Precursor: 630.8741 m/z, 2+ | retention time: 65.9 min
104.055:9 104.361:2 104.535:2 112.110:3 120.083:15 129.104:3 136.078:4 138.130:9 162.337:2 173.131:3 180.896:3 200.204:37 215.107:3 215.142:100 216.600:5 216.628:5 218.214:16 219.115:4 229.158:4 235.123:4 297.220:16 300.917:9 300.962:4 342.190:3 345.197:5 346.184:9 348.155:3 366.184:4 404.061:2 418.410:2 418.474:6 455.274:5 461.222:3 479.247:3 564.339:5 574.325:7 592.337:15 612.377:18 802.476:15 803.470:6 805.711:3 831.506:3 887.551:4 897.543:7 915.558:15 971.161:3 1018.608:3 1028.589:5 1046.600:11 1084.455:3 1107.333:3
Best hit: HPMILPIIMPV
Confidence: very strong
Close rivals: none in contention
Mods: none
Precursor error: +16.0 ppm
Cleavages seen: 7 of 10
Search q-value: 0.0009
Observed mass: 1259.734 Da
Peak identities:
104.055 9 imm M
104.361 2 ?
104.535 2 ?
112.110 3 ?
120.083 15 ?
129.104 3 ?
136.078 4 ?
138.130 9 ?
162.337 2 ?
173.131 3 ?
180.896 3 ?
200.204 37 ?
215.107 3 ?
215.142 100 y2
216.600 5 ?
216.628 5 ?
218.214 16 ?
219.115 4 ?
229.158 4 ?
235.123 4 b2
297.220 16 ?
300.917 9 ?
300.962 4 ?
342.190 3 internal-PMI
345.197 5 b6^2+
346.184 9 y3
348.155 3 b3-H2O
366.184 4 ?
404.061 2 ?
418.410 2 ?
418.474 6 ?
455.274 5 internal-PMIL
461.222 3 ?
479.247 3 b4
564.339 5 a5
574.325 7 b5-H2O
592.337 15 b5
612.377 18 ?
802.476 15 b7
803.470 6 ?
805.711 3 ?
831.506 3 ?
887.551 4 ?
897.543 7 b8-H2O
915.558 15 b8
971.161 3 ?
1018.608 3 a9
1028.589 5 b9-H2O
1046.600 11 b9
1084.455 3 ?
1107.333 3 ?

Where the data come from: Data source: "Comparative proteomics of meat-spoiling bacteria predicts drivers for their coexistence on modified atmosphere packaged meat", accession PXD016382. Conditions of this sample: material: bacterial cells; medium: meat simulation medium; time: exponential growth phase. Proteins were digested with trypsin. Run on Q Exactive HF-X, fragmented with HCD.